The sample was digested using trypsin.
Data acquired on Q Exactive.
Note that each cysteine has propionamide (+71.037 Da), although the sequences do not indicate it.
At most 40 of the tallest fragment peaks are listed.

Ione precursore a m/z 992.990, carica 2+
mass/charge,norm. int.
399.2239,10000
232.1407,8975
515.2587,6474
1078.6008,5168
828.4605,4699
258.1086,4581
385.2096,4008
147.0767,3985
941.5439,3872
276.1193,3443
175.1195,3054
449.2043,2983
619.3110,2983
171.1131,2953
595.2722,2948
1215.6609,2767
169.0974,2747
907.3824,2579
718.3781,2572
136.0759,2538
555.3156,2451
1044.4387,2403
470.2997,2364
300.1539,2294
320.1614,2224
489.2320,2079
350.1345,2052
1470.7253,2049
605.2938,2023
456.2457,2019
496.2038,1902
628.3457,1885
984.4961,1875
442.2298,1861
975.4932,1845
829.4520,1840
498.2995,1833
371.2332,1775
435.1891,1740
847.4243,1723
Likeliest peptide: PAMYGSYHHISLLPADGR [99%]
Monoisotopic mass: 1983.9625 Da
Intensity explained: 40%
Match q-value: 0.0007
Observed mass: 1983.965 Da
Order not fixed by the main ion series: P1-A2, M3-Y7, S11-L12, P14-D16
Annotation: y1 = 175.1195, y2 = 232.1407, y5 = 515.2587, y6 = 628.3457, y8 = 828.4605, y9 = 941.5439, y10 = 1078.6008, y11 = 1215.6609, b2 = 169.0974, b8 = 907.3824, b9 = 1044.4387, b13 = 1470.7253, Y immonium = 136.0759